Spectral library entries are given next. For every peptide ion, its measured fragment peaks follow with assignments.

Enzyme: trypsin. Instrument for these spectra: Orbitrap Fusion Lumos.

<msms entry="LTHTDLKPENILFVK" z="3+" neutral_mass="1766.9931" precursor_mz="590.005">
<m_z>110.071 120.081 129.102 130.086 136.075 147.113 148.135 157.133 187.144 199.108 204.134 215.139 221.102 227.102 233.128 239.113 246.181 261.159 316.175 330.166 334.187 341.145 352.198 354.140 393.251 426.235 430.230 454.231 467.224 506.335 508.734 509.243 513.288 518.629 539.315 550.273 552.642 566.791 567.315 567.805 568.266 575.304 595.323 609.339 618.342 619.415 622.839 663.358 681.354 688.379 714.387 733.457 862.495 919.413 959.553 994.477 995.490 996.478 1262.671 1416.812 1535.859 1553.867 1554.863 1629.562</m_z>
<height>22 16 54 15 17 24 6 12 11 5 5 6 4 8 10 16 11 5 5 4 6 8 7 8 7 4 7 8 7 5 14 9 4 12 4 7 6 4 11 4 14 6 7 5 5 6 4 5 12 4 5 14 14 28 100 4 8 6 10 15 18 13 28 4</height>
<assignment>"Imm-H" "Imm-F" "y1-H2O" "y1-NH3" "" "y1" "" "" "a2" "int PE-CO" "" "b2" "int TH-H2O" "int PE" "" "int TH" "y2" "int LF" "" "int TDL" "b3-H2O" "int PEN" "b3" "int HTD" "y3" "" "" "int PENI" "int HTDL" "y4" "" "" "" "y13(3+)" "" "" "" "b10-NH3(2+)" "int PENIL" "" "b5" "b10(2+)" "" "" "" "y5" "b11-H2O(2+)" "" "b6" "b12(2+)" "" "y6" "y7" "" "y8" "" "" "" "b11" "y12" "y13-H2O" "y13" "" ""</assignment>
</msms>
Est. probability: 0.99